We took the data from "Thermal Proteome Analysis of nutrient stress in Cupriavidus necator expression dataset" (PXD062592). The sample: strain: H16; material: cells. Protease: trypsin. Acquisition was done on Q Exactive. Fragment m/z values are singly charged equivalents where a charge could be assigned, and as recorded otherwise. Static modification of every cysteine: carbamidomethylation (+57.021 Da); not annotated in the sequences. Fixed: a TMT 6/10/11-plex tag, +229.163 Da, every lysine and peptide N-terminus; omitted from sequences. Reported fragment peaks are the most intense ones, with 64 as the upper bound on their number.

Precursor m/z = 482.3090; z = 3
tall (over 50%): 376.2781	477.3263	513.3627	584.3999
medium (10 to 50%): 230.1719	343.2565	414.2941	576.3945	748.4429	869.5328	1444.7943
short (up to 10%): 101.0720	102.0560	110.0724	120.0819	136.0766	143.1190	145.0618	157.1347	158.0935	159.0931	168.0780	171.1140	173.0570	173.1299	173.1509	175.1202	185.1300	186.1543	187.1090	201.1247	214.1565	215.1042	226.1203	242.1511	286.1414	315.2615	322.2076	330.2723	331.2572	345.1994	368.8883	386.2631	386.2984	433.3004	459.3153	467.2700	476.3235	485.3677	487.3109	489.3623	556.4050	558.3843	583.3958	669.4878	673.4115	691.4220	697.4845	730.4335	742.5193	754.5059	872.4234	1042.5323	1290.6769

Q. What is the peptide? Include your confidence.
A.
  IAVAIGDVTK, 0.99

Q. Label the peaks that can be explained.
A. y1 (376.2781), y2 (477.3263), y3 (576.3945), y4 (691.4220), y5 (748.4429), b1 (343.2565), b2 (414.2941), b3 (513.3627), b4 (584.3999), b5 (697.4845), b6 (754.5059), b7 (869.5328), y2-H2O (459.3153), y3-H2O (558.3843), y4-H2O (673.4115), y5-H2O (730.4335), a1 (315.2615), a2 (386.2984), a3 (485.3677), a4 (556.4050), a5 (669.4878), internal AV-CO (143.1190), internal GD-CO (145.0618), internal AI-CO (157.1347), internal AV (171.1140), internal GD (173.0570), internal VT-CO (173.1299), internal AI (185.1300), internal DV-CO (187.1090), internal VT (201.1247), internal DV (215.1042), internal AVA (242.1511), internal IGD (286.1414), tag ion (230.1719)

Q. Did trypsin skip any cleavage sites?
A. No site was missed.

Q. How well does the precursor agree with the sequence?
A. Theoretical m/z 482.3095; mass error -1.0 ppm.

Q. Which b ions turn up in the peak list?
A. b1, b2, b3, b4, b5, b6 and b7.

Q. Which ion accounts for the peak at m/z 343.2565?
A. The ion at m/z 343.2565 is b1, corresponding to the first residue (I), charge 1+.